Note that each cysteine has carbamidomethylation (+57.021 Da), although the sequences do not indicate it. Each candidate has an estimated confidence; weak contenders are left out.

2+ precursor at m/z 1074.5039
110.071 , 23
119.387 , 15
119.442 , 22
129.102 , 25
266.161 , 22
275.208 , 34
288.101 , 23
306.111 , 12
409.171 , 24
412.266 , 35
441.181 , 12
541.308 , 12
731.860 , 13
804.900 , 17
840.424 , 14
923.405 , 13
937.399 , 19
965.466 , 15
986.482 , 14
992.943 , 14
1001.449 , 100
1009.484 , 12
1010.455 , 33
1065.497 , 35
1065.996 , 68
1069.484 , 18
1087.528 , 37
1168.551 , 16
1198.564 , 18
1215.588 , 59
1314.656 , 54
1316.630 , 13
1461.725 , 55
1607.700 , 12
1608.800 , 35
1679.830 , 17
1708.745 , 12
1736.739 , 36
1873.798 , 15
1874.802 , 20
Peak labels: 275.208 [y2 +KK]; 412.266 [y3 +H]; 541.308 [y4 +E]; 986.482 [y7 +CRE]; 1087.528 [y8 +T]; 1215.588 [y9 +Q]; 1314.656 [y10 +V]; 1461.725 [y11 +F]; 1608.800 [y12 +F]; 804.900 [y12++]; 1679.830 [y13 +A]; 840.424 [y13++]; 965.466 [y15++ +SY]; 306.111 [b3 +MSS]; 1607.700 [b13]; 1736.739 [b14 +E]; 1873.798 [b15 +H]; 937.399 [b15++]; 1001.449 [b16++ +K]; 129.102 [y1-H2O]; 1198.564 [y9-NH3]; 288.101 [b3-H2O]; 992.943 [b16-NH3++]; 1708.745 [a14]; 1065.497 [prec-H2O++]; 1065.996 [prec-NH3++]; 266.161 [int HK]; 409.171 [int SSYA]; 110.071 [imm H]; 1874.802 [b15 isotope]
Call: MSSYAFFVQTCREEHKK
How sure: secure
Not ruled out: none
Formula: C94H142N26O28S2
Bonds covered: 13 of 16
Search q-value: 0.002
Residues the ladder does not order: M1-S2, C11-E13

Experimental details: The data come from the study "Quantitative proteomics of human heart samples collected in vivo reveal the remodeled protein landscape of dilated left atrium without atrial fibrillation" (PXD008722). Sample from Homo sapiens. Conditions of this sample: material: right atrium biopsy; clinical group: mitral valve regurgitation; fraction: 5. Digestion enzyme: trypsin. Spectra were recorded on Q Exactive using HCD fragmentation.